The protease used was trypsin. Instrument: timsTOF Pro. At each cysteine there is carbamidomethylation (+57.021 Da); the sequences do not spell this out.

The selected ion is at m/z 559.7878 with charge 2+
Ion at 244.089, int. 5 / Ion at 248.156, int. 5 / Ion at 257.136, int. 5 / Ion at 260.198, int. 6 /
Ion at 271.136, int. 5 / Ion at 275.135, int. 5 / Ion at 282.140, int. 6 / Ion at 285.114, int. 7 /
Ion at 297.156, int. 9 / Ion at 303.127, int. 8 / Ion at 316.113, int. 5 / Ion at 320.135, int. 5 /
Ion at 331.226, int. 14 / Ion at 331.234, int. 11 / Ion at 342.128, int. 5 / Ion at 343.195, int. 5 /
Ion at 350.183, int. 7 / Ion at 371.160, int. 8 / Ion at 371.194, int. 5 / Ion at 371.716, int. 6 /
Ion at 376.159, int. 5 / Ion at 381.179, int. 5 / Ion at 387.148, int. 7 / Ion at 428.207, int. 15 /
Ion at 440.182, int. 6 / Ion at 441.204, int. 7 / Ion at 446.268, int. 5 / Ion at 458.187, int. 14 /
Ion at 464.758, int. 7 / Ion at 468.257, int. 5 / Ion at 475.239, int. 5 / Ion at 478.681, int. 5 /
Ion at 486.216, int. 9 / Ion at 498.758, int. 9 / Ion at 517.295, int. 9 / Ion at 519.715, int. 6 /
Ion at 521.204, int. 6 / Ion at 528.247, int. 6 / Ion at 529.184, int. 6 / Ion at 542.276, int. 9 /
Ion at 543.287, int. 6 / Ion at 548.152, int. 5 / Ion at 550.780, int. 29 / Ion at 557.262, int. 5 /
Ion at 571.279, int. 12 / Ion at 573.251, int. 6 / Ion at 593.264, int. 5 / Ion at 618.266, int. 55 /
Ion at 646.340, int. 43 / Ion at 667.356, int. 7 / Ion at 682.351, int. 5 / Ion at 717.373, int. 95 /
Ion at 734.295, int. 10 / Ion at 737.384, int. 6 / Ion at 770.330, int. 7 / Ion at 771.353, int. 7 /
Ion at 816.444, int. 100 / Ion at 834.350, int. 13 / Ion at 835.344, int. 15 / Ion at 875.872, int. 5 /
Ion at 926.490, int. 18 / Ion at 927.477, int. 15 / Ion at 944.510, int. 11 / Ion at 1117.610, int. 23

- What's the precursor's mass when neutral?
  The calculation (m/z − 1.00728) × 2 returns 1117.561 Da.

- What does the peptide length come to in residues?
  A total of 11 residues.

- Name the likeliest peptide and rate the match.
  SSQVAEADAIK
How sure: secure

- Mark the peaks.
  260.198 = y2, 275.135 = a3, 303.127 = b3, 316.113 = internal EAD, 331.234 = y3, 350.183 = y7-H2O++, 371.194 = internal VAEA, 387.148 = internal AEAD, 446.268 = y4, 517.295 = y5, 550.780 = p-H2O++, 646.340 = y6, 717.373 = y7, 770.330 = b8-H2O, 816.444 = y8, 926.490 = y9-H2O, 927.477 = y9-NH3, 944.510 = y9

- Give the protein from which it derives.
  Long-chain-fatty-acid--CoA ligase (CCNA_03292, A0A0H3CCX6), residues 462 to 472.

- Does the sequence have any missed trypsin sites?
  No missed sites.